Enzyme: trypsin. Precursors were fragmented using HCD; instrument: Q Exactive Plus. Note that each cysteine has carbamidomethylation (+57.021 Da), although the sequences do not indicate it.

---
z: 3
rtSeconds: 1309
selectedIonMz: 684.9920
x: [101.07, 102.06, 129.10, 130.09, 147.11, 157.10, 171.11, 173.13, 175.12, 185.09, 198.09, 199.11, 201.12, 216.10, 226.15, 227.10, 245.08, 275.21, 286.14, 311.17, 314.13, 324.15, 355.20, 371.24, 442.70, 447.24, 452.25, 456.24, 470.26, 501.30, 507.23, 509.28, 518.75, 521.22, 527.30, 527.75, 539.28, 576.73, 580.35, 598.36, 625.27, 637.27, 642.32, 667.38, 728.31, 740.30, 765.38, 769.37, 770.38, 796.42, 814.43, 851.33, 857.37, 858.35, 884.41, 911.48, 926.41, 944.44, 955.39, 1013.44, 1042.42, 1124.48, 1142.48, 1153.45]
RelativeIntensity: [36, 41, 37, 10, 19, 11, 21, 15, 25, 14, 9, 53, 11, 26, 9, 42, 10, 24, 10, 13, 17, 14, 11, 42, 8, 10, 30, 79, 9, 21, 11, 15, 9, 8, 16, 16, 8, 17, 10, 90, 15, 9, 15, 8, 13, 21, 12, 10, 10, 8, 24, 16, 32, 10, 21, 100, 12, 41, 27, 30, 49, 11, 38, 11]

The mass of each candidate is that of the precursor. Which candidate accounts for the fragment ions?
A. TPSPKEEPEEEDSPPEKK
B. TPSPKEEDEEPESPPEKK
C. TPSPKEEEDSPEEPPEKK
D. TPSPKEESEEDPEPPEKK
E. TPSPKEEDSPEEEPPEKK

B = TPSPKEEDEEPESPPEKK.

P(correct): 99%
Identified fragments: immonium E at 102.06, y1-H2O at 129.10, y1-NH3 at 130.09, y1 at 147.11, internal-PS-CO at 157.10, a2 at 171.11, internal-PS at 185.09, b2 at 199.11, internal-PK at 226.15, internal-EP at 227.10, internal-ED at 245.08, y2 at 275.21, b3 at 286.14, internal-PES at 314.13, internal-PPE at 324.15, internal-PKE at 355.20, b8^2+ at 442.70, y8-H2O^2+ at 447.24, internal-PPEK at 452.25, y8^2+ at 456.24, y4 at 501.30, b9^2+ at 507.23, internal-PSPKE at 539.28, y5-H2O at 580.35, y5 at 598.36, b13^2+ at 728.31, b7 at 769.37, y7-H2O at 796.42, y7 at 814.43, b8 at 884.41, y8 at 911.48, b9 at 1013.44, b10-H2O at 1124.48, b10 at 1142.48